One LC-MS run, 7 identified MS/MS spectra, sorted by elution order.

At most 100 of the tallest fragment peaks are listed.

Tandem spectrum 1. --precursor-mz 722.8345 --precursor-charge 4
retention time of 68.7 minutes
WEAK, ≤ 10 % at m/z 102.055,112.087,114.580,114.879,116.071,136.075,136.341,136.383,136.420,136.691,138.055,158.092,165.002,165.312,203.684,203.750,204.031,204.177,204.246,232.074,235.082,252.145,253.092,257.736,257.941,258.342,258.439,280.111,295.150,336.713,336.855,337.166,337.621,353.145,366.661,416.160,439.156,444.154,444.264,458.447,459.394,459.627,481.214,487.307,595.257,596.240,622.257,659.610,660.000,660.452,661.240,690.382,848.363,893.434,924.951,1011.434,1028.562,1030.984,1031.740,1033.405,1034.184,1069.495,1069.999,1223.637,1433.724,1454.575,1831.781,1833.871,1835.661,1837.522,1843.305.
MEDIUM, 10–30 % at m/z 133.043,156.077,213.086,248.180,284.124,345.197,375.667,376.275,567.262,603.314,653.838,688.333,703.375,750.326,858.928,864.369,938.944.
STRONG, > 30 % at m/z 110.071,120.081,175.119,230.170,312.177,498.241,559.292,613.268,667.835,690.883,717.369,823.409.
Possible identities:
* (+229.16)-DVDEC(+57.02)K(+229.16)EVPDAC(+57.02)FNHN(+0.98)GEHR as its M+1 isotope, probability 0.90
Fragment ions: 102.06 imm E; 110.07 imm H; 112.09 imm R-NH3; 120.08 imm F; 133.04 imm C(cam); 158.09 y1-NH3; 175.12 y1; 213.09 PD internal; 230.17 whole tag; 232.07 AC(+57.02) internal; 253.09 HN(+0.98) internal; 284.12 PDA internal; 295.15 y2-NH3; 312.18 y2; 345.20 b1; 366.66 y6-H2O++; 375.67 y6++; 439.16 HN(+0.98)GE internal; 444.15 PDAC(+57.02) internal; 444.26 b2; 481.21 y4-NH3; 487.31 K(+229.16)E internal; 498.24 y4; 559.29 b3; 595.26 y5-H2O; 596.24 y5-NH3; 603.31 b6++; 613.27 y5; 667.84 b7++; 688.33 b4; 717.37 b8++; 750.33 y6; 823.41 b10++; 848.36 b5; 858.93 b11++; 864.37 y7; 938.94 b12++; 1011.43 y8; 1069.50 b14++; 1070.00 b14++ 13C; 1433.72 b8; 1454.58 y12

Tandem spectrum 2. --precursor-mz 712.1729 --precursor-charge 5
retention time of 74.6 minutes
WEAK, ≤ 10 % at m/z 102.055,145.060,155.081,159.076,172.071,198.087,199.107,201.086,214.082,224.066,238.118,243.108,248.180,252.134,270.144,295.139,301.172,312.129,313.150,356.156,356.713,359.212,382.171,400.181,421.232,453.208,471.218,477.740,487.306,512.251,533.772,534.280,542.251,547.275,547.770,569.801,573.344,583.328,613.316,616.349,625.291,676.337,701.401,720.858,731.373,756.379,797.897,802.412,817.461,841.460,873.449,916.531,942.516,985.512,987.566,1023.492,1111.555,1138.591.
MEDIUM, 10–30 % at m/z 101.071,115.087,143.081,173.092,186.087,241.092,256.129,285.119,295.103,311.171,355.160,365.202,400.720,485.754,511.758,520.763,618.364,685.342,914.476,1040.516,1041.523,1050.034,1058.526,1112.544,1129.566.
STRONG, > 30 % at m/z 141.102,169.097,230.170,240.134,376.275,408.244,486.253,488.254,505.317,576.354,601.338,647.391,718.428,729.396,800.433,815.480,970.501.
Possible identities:
* (+229.16)-EELQANGSAPAADK(+229.16)EEPASGSAATPAAAEK(+229.16) as its M+1 isotope, probability 0.99
Fragment ions: 101.07 imm Q; 102.06 imm E; 115.09 AA-CO internal; 141.10 AP-CO internal; 143.08 AA internal; 145.06 GS internal; 155.08 AT-H2O internal; 159.08 SA internal; 169.10 AP internal; 172.07 NG internal; 173.09 AT internal; 186.09 AN internal; 199.11 TP internal; 201.09 AE internal; 230.17 whole tag; 238.12 SAP-H2O internal; 240.13 APA internal; 243.11 ANG internal; 252.13 ATP-H2O internal; 256.13 SAP internal; 270.14 ATP internal; 311.17 APAA internal; 313.15 GSAP internal; 355.16 PAAD internal; 359.21 b1; 376.28 y1; 400.18 PASGS internal; 408.24 y6++; 471.22 PASGSA internal; 487.31 y2-H2O; 488.25 b2; 505.32 y2; 573.34 a3; 576.35 y3; 583.33 b3-H2O; 601.34 b3; 616.35 K(+229.16)EE internal; 647.39 y4; 701.40 y5-NH3; 718.43 y5; 729.40 b4; 731.37 DK(+229.16)EE internal; 800.43 b5; 815.48 y6; 841.46 PAADK(+229.16)E internal; 914.48 b6; 916.53 y7; 985.51 b15++; 987.57 y8; 1040.52 b8-H2O; 1041.52 b8-H2O 13C; 1050.03 b16++; 1058.53 b8; 1111.56 b9-H2O; 1112.54 b9-NH3; 1129.57 b9

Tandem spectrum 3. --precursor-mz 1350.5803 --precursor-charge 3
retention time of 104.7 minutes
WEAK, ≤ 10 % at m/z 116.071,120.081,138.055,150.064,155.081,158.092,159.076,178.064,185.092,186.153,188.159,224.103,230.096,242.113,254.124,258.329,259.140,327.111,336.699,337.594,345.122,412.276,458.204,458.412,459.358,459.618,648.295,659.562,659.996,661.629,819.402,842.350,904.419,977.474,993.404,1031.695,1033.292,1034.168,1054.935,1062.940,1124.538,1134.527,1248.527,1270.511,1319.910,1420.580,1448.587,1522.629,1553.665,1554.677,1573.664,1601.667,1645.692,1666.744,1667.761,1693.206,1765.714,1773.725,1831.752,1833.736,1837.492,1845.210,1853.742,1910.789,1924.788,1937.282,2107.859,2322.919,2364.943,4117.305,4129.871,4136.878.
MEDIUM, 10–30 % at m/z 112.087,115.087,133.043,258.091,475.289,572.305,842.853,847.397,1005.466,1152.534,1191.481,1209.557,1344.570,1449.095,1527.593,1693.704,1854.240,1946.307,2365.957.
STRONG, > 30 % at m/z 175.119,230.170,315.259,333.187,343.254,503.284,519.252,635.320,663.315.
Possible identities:
* (+229.16)-LC(+57.02)C(+57.02)PSGTFGPSC(+57.02)LPC(+57.02)PGGTERPC(+57.02)GGYGQC(+57.02)EGEGTR as its M+2 isotope, probability 0.99
Fragment ions: 112.09 imm R-NH3; 120.08 imm F; 133.04 imm C(cam); 155.08 GP internal; 158.09 y1-NH3; 159.08 GT internal; 175.12 y1; 185.09 PS internal; 224.10 PSG-H2O internal; 230.10 C(+57.02)P-CO internal; 230.17 whole tag; 242.11 PSG internal; 258.09 C(+57.02)P internal; 259.14 y2-NH3; 315.26 a1; 327.11 C(+57.02)PS-H2O internal; 333.19 y3; 343.25 b1; 345.12 C(+57.02)PS internal; 458.20 PSC(+57.02)L internal; 475.29 a2; 503.28 b2; 519.25 y5; 635.32 a3; 648.30 y6; 663.32 b3; 819.40 a5; 842.35 y15++; 842.85 y15++ 13C; 847.40 b5; 904.42 b6; 977.47 a7; 993.40 y9; 1005.47 b7; 1062.94 y20++; 1124.54 a8; 1134.53 b8-H2O; 1152.53 b8; 1191.48 y22++; 1209.56 b9; 1270.51 y12; 1448.59 y27++; 1449.10 y27++ 13C; 1527.59 y14; 1553.67 b12; 1554.68 b12 13C; 1666.74 b13; 1667.76 b13 13C; 1693.21 y32++; 1693.70 y32++ 13C; 2107.86 y20-NH3; 2364.94 y22-NH3; 2365.96 y22-NH3 13C

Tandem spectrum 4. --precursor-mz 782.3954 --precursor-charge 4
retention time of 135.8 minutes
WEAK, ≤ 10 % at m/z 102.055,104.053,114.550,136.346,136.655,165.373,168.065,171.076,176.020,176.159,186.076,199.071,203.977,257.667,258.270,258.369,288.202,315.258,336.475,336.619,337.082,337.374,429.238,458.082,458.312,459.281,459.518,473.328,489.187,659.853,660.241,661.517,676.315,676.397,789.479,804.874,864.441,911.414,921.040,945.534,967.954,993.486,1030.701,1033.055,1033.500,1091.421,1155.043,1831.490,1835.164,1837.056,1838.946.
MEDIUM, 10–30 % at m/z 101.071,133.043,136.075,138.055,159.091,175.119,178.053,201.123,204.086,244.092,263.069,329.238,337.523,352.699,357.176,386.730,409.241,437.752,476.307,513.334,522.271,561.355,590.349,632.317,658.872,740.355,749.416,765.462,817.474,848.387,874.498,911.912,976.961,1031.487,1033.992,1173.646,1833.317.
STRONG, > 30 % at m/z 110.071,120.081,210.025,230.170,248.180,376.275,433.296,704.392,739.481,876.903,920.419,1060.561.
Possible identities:
* (+229.16)-VFNNIGADLLSGSESENREDGMQGK(+229.16) as its M+1 isotope, probability 0.99
Fragment ions: 101.07 imm Q; 102.06 imm E; 104.05 imm M; 120.08 imm F; 201.12 LS internal; 230.17 whole tag; 244.09 EN internal; 329.24 b1; 357.18 IGAD internal; 376.28 y1; 433.30 y2; 476.31 b2; 561.36 y3; 590.35 b3; 632.32 y9++; 676.40 a4; 704.39 b4; 740.36 y11++; 749.42 y5; 789.48 a5; 804.87 y12++; 817.47 b5; 848.39 y13++; 864.44 y6; 874.50 b6; 876.90 y14++; 911.41 y15-H2O++; 911.91 y15-NH3++; 920.42 y15++; 945.53 b7; 967.95 y16-H2O++; 976.96 y16++; 993.49 y7; 1033.50 y17++; 1060.56 b8; 1155.04 y20++; 1173.65 b9

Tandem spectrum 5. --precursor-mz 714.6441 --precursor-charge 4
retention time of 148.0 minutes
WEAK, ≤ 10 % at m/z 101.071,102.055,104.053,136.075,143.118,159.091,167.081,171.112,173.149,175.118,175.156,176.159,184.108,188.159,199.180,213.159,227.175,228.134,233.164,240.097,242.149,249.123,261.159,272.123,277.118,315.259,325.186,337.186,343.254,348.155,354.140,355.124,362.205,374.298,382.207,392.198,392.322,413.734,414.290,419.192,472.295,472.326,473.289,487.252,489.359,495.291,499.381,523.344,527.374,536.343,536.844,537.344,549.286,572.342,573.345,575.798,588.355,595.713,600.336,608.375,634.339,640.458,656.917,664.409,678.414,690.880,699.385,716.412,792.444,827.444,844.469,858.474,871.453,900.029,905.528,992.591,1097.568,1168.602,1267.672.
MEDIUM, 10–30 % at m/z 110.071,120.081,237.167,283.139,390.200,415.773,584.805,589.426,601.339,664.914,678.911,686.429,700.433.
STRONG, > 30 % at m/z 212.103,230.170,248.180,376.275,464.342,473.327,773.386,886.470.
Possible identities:
* (+229.16)-LEEGDLPNAVLLFEAAVQQDPK(+229.16) as its M+1 isotope, probability 0.99
Fragment ions: 101.07 imm Q; 102.06 imm E; 120.08 imm F; 230.17 whole tag; 237.17 y2++; 242.15 AAV internal; 272.12 EAA internal; 283.14 PNA internal; 315.26 a1; 325.19 LPN internal; 343.25 b1; 348.16 FEA internal; 376.28 y1; 382.21 PNAV internal; 390.20 LFE internal; 413.73 y5-H2O++; 419.19 FEAA internal; 472.30 b2; 473.33 y2; 495.29 PNAVL internal; 573.35 a3; 588.36 y3; 601.34 b3; 608.38 PNAVLL internal; 699.39 y4-NH3; 716.41 y4; 773.39 b5; 827.44 y5-NH3; 844.47 y5; 858.47 a6; 886.47 b6; 1097.57 b8; 1168.60 b9; 1267.67 b10

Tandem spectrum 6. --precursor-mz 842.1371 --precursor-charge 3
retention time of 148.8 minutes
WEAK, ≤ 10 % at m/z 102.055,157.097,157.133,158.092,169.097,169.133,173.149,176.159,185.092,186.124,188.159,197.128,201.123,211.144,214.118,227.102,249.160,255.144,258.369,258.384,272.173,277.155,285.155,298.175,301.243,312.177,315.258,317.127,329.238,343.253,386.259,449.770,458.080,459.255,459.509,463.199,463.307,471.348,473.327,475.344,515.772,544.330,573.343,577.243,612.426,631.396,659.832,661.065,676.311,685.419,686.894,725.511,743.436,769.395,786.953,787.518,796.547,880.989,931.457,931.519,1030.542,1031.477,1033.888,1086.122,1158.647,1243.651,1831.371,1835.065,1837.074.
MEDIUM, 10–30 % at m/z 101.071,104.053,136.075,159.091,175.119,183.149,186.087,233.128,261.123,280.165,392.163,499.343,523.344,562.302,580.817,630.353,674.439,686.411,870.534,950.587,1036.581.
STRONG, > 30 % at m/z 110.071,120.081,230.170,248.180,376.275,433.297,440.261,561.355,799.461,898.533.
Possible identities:
* (+229.16)-VGIWNVPYMAN(+0.98)VYLIQGK(+229.16), probability 0.85
* other, probability 0.15
Fragment ions: 101.07 imm Q; 104.05 imm M; 136.08 imm Y; 159.09 imm W; 230.17 whole tag; 301.24 a1; 329.24 b1; 376.28 y1; 386.26 b2; 392.16 PYM internal; 433.30 y2; 463.20 PYMA internal; 471.35 a3; 499.34 b3; 544.33 y3-NH3; 561.36 y3; 674.44 y4; 685.42 b4; 787.52 y5; 799.46 b5; 870.53 a6; 898.53 b6; 950.59 y6; 1158.65 b8

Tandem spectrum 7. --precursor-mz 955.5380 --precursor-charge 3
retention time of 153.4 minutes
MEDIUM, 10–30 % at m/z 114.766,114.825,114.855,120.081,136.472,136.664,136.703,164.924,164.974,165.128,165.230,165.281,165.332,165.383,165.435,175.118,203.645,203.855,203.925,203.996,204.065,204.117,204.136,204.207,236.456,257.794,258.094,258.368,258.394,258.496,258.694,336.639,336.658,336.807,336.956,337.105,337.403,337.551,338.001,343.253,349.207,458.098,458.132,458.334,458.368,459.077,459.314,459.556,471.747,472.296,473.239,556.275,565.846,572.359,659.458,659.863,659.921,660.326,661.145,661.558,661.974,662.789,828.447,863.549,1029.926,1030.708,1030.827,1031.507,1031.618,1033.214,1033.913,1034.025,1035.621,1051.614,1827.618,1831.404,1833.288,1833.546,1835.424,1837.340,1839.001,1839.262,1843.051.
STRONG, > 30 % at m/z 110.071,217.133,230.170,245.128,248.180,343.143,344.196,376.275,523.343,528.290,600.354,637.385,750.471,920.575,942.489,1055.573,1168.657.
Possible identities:
* (+229.16)-LEQPMNLIPFVETAMGLLNFK(+229.16) as its M+1 isotope, probability 0.99
Fragment ions: 120.08 imm F; 230.17 whole tag; 343.14 PMN internal; 343.25 b1; 344.20 PFV internal; 376.28 y1; 472.30 b2; 473.24 PFVE internal; 523.34 y2; 572.36 a3; 600.35 b3; 637.39 y3; 750.47 y4; 828.45 b5; 863.55 y5; 920.58 y6; 942.49 b6; 1051.61 y7; 1055.57 b7; 1168.66 b8

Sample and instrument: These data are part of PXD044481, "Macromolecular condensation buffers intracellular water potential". The origin of the sample is Mus musculus. Conditions of this sample: material: primary lung fibroblasts; tmt channels: control, hypoosmotic, hyperosmotic, low temperature, high temperature (duplicates) mixed in one run. Proteolysis: trypsin. Acquisition: HCD on Q Exactive.